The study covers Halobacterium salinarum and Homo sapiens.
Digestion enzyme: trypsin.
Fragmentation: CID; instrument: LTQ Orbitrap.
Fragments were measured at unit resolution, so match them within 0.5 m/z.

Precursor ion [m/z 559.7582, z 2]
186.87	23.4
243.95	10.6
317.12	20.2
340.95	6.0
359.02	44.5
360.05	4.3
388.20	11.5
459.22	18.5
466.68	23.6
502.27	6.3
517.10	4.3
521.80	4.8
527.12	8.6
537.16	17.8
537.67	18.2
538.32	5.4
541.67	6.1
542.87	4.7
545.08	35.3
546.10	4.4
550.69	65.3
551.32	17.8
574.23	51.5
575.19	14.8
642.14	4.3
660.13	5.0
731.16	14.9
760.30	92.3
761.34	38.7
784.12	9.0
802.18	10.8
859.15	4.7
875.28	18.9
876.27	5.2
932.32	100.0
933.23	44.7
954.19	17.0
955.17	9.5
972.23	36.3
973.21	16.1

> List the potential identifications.
DAGDWDAAGIK 99%

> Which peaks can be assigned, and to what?
186.87  b2
243.95  b3
317.12  y3
340.95  b4-H2O
359.02  b4
360.05  b4 iso1
388.20  y4
459.22  y5
466.68  y9++
502.27  y10++
517.10  a5
527.12  b5-H2O
545.08  b5
546.10  b5 iso1
550.69  parent-H2O++
574.23  y6
575.19  y6 iso1
642.14  b6-H2O
660.13  b6
731.16  b7
760.30  y7
761.34  y7 iso1
784.12  b8-H2O
802.18  b8
859.15  b9
875.28  y8
876.27  y8 iso1
932.32  y9
933.23  y9 iso1
954.19  b10-H2O
955.17  b10-H2O iso1
972.23  b10
973.21  b10 iso1

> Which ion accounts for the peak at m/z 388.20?
The identity of the m/z 388.20 peak is y4: the last 4 residues (AGIK), charge 1+.

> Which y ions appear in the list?
y3, y4, y5, y6, y7, y8, y9 and y10.